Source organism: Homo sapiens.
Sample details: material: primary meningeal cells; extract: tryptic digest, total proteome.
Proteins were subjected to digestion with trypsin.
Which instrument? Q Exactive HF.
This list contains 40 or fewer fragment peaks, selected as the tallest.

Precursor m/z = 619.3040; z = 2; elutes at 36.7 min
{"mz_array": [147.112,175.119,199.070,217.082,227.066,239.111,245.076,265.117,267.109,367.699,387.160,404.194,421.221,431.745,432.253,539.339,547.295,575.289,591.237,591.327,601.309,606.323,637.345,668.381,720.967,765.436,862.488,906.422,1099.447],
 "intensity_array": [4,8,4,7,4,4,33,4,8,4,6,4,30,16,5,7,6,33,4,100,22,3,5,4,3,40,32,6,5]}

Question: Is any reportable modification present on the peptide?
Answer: The answer is no.

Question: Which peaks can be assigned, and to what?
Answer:
ion	m/z
y6	765.436
b2	245.076
y7	862.488
y7++	431.745
a2	217.082
y4	539.339
b2-H2O	227.066
y5	668.381
y1	147.112

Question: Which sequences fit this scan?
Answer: EDMPPEHVRK
Estimated confidence: high, 99%
Alternative assignments: none close